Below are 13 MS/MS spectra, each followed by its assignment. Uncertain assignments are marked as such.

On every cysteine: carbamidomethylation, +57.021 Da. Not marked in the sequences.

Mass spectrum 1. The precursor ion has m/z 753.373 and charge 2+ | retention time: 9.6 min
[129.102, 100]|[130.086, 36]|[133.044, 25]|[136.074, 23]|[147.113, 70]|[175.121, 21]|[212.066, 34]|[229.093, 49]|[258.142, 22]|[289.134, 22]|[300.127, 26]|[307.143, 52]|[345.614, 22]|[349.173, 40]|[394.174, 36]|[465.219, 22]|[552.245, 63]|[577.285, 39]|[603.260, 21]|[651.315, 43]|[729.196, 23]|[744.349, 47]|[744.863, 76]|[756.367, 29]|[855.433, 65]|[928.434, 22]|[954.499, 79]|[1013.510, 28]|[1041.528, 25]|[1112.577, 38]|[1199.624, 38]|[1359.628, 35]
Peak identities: 129.102 (y1-H2O); 130.086 (y1-NH3); 133.044 (imm. C(cam)); 147.113 (y1); 229.093 (internal NN); 289.134 (y2-H2O); 307.143 (y2); 394.174 (y3); 465.219 (y4); 552.245 (y5); 651.315 (y6); 744.863 (prec-NH3++); 756.367 (b6); 855.433 (b7); 954.499 (b8); 1041.528 (b9); 1112.577 (b10); 1199.624 (b11); 1359.628 (b12)
Top hit: RNNEELVVSASCK
Match probability: 0.99
Other possibilities: none in contention
Modified residues: only the fixed ones
Calculated monoisotopic mass: 1504.7304 Da
Share of listed intensity explained: 71%
Backbone bonds with an ion: 7 of 12
From protein: Zinc finger protein 512 (ZNF512, Q96ME7)
Protein's organism: Homo sapiens
Order not shown by the fragments: R1-L6

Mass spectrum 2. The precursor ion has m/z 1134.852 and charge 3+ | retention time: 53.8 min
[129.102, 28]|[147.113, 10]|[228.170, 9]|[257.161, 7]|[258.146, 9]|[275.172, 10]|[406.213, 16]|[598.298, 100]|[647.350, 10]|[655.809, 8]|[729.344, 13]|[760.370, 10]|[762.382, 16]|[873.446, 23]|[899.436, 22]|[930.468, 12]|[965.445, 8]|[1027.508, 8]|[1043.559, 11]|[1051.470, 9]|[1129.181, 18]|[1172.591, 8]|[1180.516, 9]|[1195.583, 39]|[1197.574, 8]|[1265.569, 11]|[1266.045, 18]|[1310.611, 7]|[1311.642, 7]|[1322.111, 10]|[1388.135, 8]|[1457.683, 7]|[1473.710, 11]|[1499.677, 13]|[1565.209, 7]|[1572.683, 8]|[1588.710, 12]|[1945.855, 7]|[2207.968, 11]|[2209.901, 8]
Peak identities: 129.102 (y1-H2O); 147.113 (y1); 228.170 (b2); 257.161 (y2-H2O); 258.146 (y2-NH3); 275.172 (y2); 406.213 (y3); 598.298 (y10++); 647.350 (y5); 655.809 (y11++); 729.344 (y12++); 760.370 (b7); 762.382 (y6); 873.446 (b8); 899.436 (y7); 930.468 (b9); 965.445 (y16++); 1027.508 (y8); 1043.559 (b10); 1051.470 (y18++); 1129.181 (prec-NH3+++); 1172.591 (b11); 1180.516 (y20++); 1195.583 (y10); 1265.569 (y22++); 1310.611 (y11); 1322.111 (y23++); 1457.683 (y12); 1473.710 (b14); 1572.683 (y13); 1945.855 (b18); 2207.968 (b20)
Top hit: KVTGNEMLGLEEGDLEDDFDPAQHDQLMQK
Match probability: 0.99
Other possibilities: none in contention
Modified residues: none
Calculated monoisotopic mass: 3401.5392 Da
Share of listed intensity explained: 86%
Backbone bonds with an ion: 19 of 29
From protein: Protein KRI1 homolog (KRI1, Q8N9T8)
Protein's organism: Homo sapiens
Order not shown by the fragments: K1-V2, T3-M7, G13-D14, L15-D17, P21-A22, Q26-L27

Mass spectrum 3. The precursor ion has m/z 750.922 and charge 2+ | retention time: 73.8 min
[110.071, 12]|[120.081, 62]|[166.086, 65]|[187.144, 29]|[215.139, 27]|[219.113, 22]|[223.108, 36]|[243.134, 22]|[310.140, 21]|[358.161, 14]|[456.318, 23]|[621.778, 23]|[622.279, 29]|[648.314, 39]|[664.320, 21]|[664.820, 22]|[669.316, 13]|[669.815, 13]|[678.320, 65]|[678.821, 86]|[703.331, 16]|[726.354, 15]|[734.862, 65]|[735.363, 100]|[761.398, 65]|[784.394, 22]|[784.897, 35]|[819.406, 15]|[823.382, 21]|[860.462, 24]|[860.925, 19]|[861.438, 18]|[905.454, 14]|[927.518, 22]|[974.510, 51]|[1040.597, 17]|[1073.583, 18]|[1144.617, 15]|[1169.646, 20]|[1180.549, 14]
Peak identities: 120.081 (imm. F); 219.113 (b2); 456.318 (y4); 927.518 (y8); 1040.597 (y9); 1169.646 (y10)
Top hit: FAIELNELDPVLK
Match probability: 0.90
Other possibilities: none in contention
Modified residues: none
Calculated monoisotopic mass: 1499.8235 Da
Share of listed intensity explained: 13%
Backbone bonds with an ion: 5 of 12
From protein: Oxysterol-binding protein-related protein 6 (OSBPL6, Q9BZF3)
Protein's organism: Homo sapiens
Order not shown by the fragments: F1-A2, N6-D9, P10-K13

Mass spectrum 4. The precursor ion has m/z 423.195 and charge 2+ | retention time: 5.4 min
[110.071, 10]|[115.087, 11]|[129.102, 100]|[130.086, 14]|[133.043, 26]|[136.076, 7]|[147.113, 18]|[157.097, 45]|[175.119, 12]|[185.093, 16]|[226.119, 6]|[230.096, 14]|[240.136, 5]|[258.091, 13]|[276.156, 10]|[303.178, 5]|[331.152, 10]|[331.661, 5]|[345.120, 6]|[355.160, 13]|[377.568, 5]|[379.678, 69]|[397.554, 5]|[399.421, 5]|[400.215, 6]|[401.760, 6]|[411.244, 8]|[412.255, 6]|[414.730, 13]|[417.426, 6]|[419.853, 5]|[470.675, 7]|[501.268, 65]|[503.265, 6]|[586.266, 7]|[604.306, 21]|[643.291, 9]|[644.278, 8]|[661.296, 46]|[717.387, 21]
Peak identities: 129.102 (y1-H2O); 130.086 (y1-NH3); 133.043 (imm. C(cam)); 147.113 (y1); 157.097 (a2); 185.093 (b2); 226.119 (internal PQ); 230.096 (internal PC-CO); 258.091 (internal PC); 276.156 (y2); 331.152 (y5++); 345.120 (b3); 355.160 (internal PQE); 379.678 (y6++); 501.268 (y4); 643.291 (y5-H2O); 644.278 (y5-NH3); 661.296 (y5)
Top hit: SPCPQEK
Match probability: 0.95
Other possibilities: none in contention
Modified residues: only the fixed ones
Calculated monoisotopic mass: 844.3749 Da
Share of listed intensity explained: 73%
Backbone bonds with an ion: 5 of 6
From protein: Serine/arginine repetitive matrix protein 2 (SRRM2, Q9UQ35)
Protein's organism: Homo sapiens
Order not shown by the fragments: P4-Q5

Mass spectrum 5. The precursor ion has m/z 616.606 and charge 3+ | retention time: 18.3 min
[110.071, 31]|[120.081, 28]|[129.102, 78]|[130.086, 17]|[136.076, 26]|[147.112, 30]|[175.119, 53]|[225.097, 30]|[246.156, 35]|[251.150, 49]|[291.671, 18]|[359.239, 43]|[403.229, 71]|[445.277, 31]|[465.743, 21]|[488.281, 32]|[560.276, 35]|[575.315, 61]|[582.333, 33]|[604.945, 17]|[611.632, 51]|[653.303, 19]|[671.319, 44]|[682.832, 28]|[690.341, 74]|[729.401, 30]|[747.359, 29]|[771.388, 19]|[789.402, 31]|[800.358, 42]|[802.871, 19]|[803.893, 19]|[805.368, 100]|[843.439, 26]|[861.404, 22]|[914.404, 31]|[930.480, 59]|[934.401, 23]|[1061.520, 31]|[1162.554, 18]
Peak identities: 110.071 (imm. H); 120.081 (imm. F); 175.119 (y1); 246.156 (y2); 251.150 (b2); 359.239 (y3); 488.281 (y4); 575.315 (y5); 653.303 (b6-H2O); 671.319 (b6); 690.341 (y6); 800.358 (b7); 805.368 (y7); 914.404 (b8)
Top hit: LHTFGDENEDDSELAR
Match probability: 0.99
Other possibilities: none in contention
Modified residues: none
Calculated monoisotopic mass: 1846.7969 Da
Share of listed intensity explained: 44%
Backbone bonds with an ion: 11 of 15
From protein: Netrin-1 (NTN1, O95631)
Protein's organism: Homo sapiens
Order not shown by the fragments: L1-H2, T3-D6

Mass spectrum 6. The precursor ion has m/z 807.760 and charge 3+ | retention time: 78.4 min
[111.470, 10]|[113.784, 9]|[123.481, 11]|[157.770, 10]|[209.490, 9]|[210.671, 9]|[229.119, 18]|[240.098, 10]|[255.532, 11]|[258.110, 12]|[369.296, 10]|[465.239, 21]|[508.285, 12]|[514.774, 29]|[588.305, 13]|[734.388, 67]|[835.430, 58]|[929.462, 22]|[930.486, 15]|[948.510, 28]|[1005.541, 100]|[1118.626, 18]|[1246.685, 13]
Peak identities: 229.119 (internal VE); 240.098 (internal EQ-H2O); 258.110 (internal EQ); 508.285 (y4); 734.388 (y6); 835.430 (y7); 1005.541 (y9); 1118.626 (y10); 1246.685 (y11)
Top hit: SPLNFSTVTVEQLGITPESFVR
Match probability: 0.90
Other possibilities: none in contention
Modified residues: none
Calculated monoisotopic mass: 2420.2587 Da
Share of listed intensity explained: 60%
Backbone bonds with an ion: 6 of 21
From protein: Cell division cycle-associated protein 2 (CDCA2, Q69YH5)
Protein's organism: Homo sapiens
Order not shown by the fragments: S1-E11, G14-I15, P17-E18, S19-R22

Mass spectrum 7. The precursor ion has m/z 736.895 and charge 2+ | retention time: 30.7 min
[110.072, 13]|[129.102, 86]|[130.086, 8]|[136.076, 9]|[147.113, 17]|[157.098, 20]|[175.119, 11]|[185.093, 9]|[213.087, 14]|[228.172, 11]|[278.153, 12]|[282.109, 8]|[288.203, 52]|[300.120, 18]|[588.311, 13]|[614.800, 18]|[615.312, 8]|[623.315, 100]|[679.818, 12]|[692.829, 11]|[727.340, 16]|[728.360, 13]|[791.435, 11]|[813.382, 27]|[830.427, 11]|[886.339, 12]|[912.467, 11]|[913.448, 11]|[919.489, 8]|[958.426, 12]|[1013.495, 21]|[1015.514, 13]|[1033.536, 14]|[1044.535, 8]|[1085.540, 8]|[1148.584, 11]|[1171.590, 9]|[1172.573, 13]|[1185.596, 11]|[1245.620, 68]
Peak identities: 175.119 (y1); 185.093 (internal PD-CO); 213.087 (internal PD); 228.172 (b2); 288.203 (y2); 614.800 (y10-NH3++); 623.315 (y10++); 791.435 (y6); 919.489 (y7); 1015.514 (y8-H2O); 1033.536 (y8); 1148.584 (y9); 1185.596 (b10); 1245.620 (y10)
Top hit: KVPDNQQFLDLR
Match probability: 0.99
Other possibilities: none in contention
Modified residues: none
Calculated monoisotopic mass: 1471.7783 Da
Share of listed intensity explained: 46%
Backbone bonds with an ion: 7 of 11
From protein: GTP-binding protein 2 (GTPBP2, Q9BX10)
Protein's organism: Homo sapiens
Order not shown by the fragments: K1-V2, Q7-D10

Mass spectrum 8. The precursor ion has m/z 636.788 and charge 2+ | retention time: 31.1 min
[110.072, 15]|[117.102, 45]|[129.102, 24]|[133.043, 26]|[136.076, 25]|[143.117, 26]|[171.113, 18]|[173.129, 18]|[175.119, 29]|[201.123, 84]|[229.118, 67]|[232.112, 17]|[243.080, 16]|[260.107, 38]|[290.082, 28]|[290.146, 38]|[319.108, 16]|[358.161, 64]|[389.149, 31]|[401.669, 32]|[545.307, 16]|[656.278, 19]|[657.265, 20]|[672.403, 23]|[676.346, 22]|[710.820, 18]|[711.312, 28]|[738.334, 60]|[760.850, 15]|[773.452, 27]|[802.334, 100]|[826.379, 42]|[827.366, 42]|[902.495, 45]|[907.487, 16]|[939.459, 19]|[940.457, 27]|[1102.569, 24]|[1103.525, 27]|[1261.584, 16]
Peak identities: 110.072 (imm. H); 175.119 (y1); 201.123 (a2); 229.118 (b2); 358.161 (b3); 401.669 (y6++); 738.334 (y6-CH4SO); 802.334 (y6)
Top hit: DLELPDM(+15.99)HMR
Match probability: 0.50
Other possibilities: DLELPDMHM(+15.99)R (prob. 0.40)
From protein: Polyhomeotic-like protein 2 (PHC2, Q8IXK0)
Protein's organism: Homo sapiens

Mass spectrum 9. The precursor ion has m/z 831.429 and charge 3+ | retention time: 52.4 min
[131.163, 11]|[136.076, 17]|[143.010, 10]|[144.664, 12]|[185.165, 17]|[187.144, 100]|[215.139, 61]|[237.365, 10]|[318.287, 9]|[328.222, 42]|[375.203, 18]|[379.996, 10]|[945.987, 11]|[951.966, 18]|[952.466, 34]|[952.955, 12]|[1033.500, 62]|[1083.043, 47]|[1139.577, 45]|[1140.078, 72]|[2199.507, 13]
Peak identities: 136.076 (imm. Y); 187.144 (a2); 215.139 (b2); 328.222 (b3); 375.203 (y3); 951.966 (y16++); 952.466 (y8); 1033.500 (y17++); 1083.043 (y18++); 1139.577 (y19++); 1140.078 (y19++ iso1)
Top hit: TILVYSRPPCQPQFSLTEPMK
Match probability: 0.90
Other possibilities: none in contention
Modified residues: only the fixed ones
Calculated monoisotopic mass: 2491.2603 Da
Share of listed intensity explained: 82%
Backbone bonds with an ion: 6 of 20
From protein: BRISC and BRCA1-A complex member 1 (BABAM1, Q9NWV8)
Protein's organism: Homo sapiens
Order not shown by the fragments: T1-I2, S6-Q13, F14-E18, P19-K21

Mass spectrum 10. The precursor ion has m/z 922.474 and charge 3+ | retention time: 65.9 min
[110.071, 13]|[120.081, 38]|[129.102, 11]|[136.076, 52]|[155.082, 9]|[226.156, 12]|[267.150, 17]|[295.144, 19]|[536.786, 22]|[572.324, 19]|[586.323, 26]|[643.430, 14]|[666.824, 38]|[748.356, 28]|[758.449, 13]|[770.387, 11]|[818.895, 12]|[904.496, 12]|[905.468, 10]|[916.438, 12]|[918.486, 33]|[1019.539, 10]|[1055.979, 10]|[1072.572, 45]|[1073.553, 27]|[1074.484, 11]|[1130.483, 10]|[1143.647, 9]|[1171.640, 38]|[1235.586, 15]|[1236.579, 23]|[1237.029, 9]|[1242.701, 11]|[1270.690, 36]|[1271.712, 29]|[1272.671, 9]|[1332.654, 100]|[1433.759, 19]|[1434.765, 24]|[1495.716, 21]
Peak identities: 120.081 (imm. F); 129.102 (y1-H2O); 136.076 (imm. Y); 155.082 (internal PG); 536.786 (b9++); 586.323 (b10++); 643.430 (b5); 666.824 (y12++); 748.356 (y13++); 758.449 (b6); 904.496 (y8); 918.486 (b7); 1019.539 (y9); 1072.572 (b9); 1171.640 (b10); 1235.586 (y11); 1236.579 (y11 iso1); 1242.701 (a11); 1270.690 (b11); 1332.654 (y12); 1433.759 (b12); 1434.765 (b12 iso1); 1495.716 (y13)
Top hit: RIFLIDCPGVVYPSEDSETDIVLK
Match probability: 0.90
Other possibilities: none in contention
Modified residues: only the fixed ones
Calculated monoisotopic mass: 2764.3993 Da
Share of listed intensity explained: 73%
Backbone bonds with an ion: 10 of 23
From protein: Nucleolar GTP-binding protein 2 (GNL2, Q13823)
Protein's organism: Homo sapiens
Order not shown by the fragments: R1-I5, P8-G9, S14-E15, S17-K24

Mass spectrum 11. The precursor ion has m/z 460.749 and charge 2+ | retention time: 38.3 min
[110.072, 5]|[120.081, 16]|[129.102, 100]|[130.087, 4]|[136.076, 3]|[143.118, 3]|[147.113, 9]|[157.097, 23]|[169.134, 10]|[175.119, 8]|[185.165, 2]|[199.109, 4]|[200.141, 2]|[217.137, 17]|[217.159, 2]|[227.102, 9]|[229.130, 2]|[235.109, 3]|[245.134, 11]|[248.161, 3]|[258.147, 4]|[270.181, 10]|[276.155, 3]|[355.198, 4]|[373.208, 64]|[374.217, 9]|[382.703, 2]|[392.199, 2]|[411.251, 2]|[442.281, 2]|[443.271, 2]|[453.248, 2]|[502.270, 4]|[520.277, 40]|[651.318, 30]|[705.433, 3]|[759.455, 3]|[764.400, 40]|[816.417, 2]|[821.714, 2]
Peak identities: 120.081 (imm. F); 129.102 (a2); 130.087 (y1-NH3); 147.113 (y1); 157.097 (b2); 199.109 (internal PE-CO); 217.137 (internal LM-CO); 227.102 (internal PE); 245.134 (internal LM); 258.147 (y2-H2O); 270.181 (b3); 276.155 (y2); 355.198 (y3-H2O); 373.208 (y3); 382.703 (y6++); 392.199 (internal LMF); 502.270 (y4-H2O); 520.277 (y4); 651.318 (y5); 764.400 (y6)
Top hit: GVLMFPEK
Match probability: 0.99
Other possibilities: none in contention
Modified residues: none
Calculated monoisotopic mass: 919.4837 Da
Share of listed intensity explained: 85%
Backbone bonds with an ion: 6 of 7
From protein: Structure-specific endonuclease subunit SLX4 (SLX4, Q8IY92)
Protein's organism: Homo sapiens
Order not shown by the fragments: G1-V2

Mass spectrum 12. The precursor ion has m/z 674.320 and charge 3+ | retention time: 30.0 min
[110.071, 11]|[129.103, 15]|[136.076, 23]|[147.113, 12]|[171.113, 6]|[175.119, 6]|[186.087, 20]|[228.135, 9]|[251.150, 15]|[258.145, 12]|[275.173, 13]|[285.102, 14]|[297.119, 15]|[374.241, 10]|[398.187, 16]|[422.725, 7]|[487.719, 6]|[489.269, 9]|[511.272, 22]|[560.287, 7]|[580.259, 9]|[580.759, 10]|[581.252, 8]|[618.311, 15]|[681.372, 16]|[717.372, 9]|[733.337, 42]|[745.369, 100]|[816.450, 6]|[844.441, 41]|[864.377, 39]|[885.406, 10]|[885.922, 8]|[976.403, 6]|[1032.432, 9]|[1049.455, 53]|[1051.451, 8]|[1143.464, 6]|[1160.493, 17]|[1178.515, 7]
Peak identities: 110.071 (imm. H); 129.103 (y1-H2O); 136.076 (imm. Y); 147.113 (y1); 171.113 (internal AV); 186.087 (internal QG); 228.135 (internal VQ); 251.150 (internal HL); 258.145 (y2-NH3); 275.173 (y2); 285.102 (b2); 374.241 (y3); 398.187 (b3); 422.725 (b7++); 487.719 (y8-H2O++); 489.269 (y4); 511.272 (b4); 580.259 (y10-H2O++); 580.759 (y10-H2O++ iso1); 618.311 (y5); 681.372 (b6-CH4SO); 733.337 (y6); 745.369 (b6); 816.450 (a7); 844.441 (b7); 864.377 (y7); 1032.432 (y9-NH3); 1049.455 (y9); 1160.493 (y10-NH3)
Top hit: M(+15.99)HLLYAVQGQMDEDVQK
Match probability: 0.99
Other possibilities: none in contention
Modified residues: oxidation on M1
Calculated monoisotopic mass: 2019.9394 Da
Share of listed intensity explained: 87%
Backbone bonds with an ion: 13 of 16
From protein: Ankycorbin (RAI14, Q9P0K7)
Protein's organism: Homo sapiens
Order not shown by the fragments: M1-H2, Y5-A6, G9-Q10

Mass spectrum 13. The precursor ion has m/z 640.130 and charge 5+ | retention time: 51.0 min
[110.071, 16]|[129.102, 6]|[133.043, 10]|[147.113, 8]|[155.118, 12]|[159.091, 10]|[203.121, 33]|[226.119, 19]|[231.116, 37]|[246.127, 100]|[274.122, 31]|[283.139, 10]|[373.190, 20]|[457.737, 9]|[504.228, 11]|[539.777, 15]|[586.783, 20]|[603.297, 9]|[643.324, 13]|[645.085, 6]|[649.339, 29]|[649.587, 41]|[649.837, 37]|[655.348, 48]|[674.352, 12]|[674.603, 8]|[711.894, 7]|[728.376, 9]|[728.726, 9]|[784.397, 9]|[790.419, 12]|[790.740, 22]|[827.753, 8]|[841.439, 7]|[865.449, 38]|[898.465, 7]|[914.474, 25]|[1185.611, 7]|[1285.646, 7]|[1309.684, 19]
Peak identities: 110.071 (imm. H); 129.102 (y1-H2O); 133.043 (a1); 147.113 (y1); 159.091 (imm. W); 203.121 (internal VM-CO); 226.119 (internal PQ); 231.116 (internal VM); 246.127 (a2); 274.122 (b2); 283.139 (internal PGQ); 373.190 (b3); 457.737 (y7++); 504.228 (b4); 603.297 (b5); 655.348 (y11++); 711.894 (y12++); 728.376 (y19+++); 790.419 (y20+++); 865.449 (y22+++); 898.465 (y23+++); 914.474 (y7); 1309.684 (y11)
Top hit: CIVMVPQWGTHQTVHLPGQLPQHEYLK
Match probability: 0.90
Other possibilities: none in contention
Modified residues: only the fixed ones
Calculated monoisotopic mass: 3195.6110 Da
Share of listed intensity explained: 65%
Backbone bonds with an ion: 10 of 26
From protein: Pre-mRNA-processing-splicing factor 8 (PRPF8, Q6P2Q9)
Protein's organism: Homo sapiens
Order not shown by the fragments: C1-I2, P6-Q7, G9-H15, P17-L20, P21-L26

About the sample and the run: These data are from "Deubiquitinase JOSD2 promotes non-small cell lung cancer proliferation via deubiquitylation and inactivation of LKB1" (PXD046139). Sample organism: Homo sapiens. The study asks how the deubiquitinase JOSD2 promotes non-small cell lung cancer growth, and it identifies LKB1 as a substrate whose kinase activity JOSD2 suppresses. Sample conditions: material: cell lysate affinity pull-down. Proteolysis was carried out with trypsin. Recorded with HCD fragmentation (instrument: Q Exactive Plus).